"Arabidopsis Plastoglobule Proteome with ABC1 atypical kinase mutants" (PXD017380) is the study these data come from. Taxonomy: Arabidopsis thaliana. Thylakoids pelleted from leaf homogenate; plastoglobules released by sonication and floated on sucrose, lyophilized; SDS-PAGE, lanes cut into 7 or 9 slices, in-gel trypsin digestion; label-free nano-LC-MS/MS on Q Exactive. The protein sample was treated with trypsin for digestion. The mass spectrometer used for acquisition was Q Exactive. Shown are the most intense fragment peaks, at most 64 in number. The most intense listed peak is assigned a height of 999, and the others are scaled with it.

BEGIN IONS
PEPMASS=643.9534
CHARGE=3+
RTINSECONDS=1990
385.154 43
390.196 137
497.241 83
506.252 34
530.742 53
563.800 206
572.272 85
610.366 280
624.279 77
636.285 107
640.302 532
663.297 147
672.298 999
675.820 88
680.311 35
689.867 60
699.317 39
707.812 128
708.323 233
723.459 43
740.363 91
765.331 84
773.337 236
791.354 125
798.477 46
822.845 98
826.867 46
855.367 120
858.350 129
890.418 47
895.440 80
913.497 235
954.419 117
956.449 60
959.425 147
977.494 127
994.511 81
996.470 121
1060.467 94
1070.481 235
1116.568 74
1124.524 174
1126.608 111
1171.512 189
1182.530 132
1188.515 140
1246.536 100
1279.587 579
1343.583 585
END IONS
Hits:
- ITADDAPGETWHM(+15.99)VFSH | 0.90
- ITADDAPGETWHMVFSH(+15.99) | 0.10
Mods: oxidation on M13 | Elemental formula: C85H120N22O28S | Precursor mass error: +1.1 ppm | Intensity explained: 58% | Bonds covered: 10 of 16 | Measured neutral mass: 1928.838 Da | Cleavage: one end was not made by the enzyme
Matched peaks for the first candidate: 672.298 (y11^2) | 1343.583 (y11) | 1279.587 (y11-64) | 640.302 (y11-64^2) | 773.337 (y6) | 1171.512 (y9-18) | 663.297 (y11-18^2) | 959.425 (y7) | 1182.530 (y10-64) | 858.350 (y15^2) | 707.812 (y12^2) | 996.470 (y8-64) | 636.285 (y5) | 1246.536 (y10) | 822.845 (y14^2) | 1060.467 (y8) | 675.820 (y12-64^2) | 765.331 (y13^2) | 530.742 (y8^2)